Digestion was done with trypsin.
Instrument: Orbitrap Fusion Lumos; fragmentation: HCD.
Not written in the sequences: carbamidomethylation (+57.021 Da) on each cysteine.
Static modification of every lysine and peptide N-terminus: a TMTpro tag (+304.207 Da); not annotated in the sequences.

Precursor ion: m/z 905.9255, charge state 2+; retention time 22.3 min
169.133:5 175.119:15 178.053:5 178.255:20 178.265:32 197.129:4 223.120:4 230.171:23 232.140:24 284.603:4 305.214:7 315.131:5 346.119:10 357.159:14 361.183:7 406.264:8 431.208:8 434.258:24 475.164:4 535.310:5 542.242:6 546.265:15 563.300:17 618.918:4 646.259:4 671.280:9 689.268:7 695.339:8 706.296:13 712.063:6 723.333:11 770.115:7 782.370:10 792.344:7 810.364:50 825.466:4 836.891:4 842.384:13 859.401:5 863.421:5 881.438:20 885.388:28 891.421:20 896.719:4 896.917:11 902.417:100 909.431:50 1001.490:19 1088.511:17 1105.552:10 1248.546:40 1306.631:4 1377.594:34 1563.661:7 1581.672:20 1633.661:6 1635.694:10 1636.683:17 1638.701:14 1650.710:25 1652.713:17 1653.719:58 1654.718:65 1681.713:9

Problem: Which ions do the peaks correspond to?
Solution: y1+ 175.12; y2+ 232.14; y3+ 361.18; y5+ 546.27; y6+ 706.30; y8+ 902.42; y9+ 1001.49; y10+ 1088.51; y11+ 1248.55; y12+ 1377.59; b1+ 434.26; b2+ 563.30; b3+ 723.33; b4+ 810.36; b5+ 909.43; b7+ 1105.55; y6-NH3+ 689.27; y8-NH3+ 885.39; b5-H2O+ 891.42; a1+ 406.26; a2+ 535.31; a3+ 695.34; a4+ 782.37; a5+ 881.44; precursor-H2O++ 896.92; internal VP-CO 169.13; internal VP 197.13; internal GQE 315.13; internal CGQ 346.12; internal PVC 357.16; internal CGQE 475.16; internal PVCGQ 542.24; internal PVCGQE 671.28; intact tag 305.21

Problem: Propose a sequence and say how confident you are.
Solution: EECSVPVCGQEGR (prob. 0.99)

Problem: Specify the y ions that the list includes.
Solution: y1, y2, y3, y5, y6, y8, y9, y10, y11 and y12.

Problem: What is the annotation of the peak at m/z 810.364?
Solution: That's b4+ at m/z 810.364, in other words the first 4 residues (EECS), charge 1+.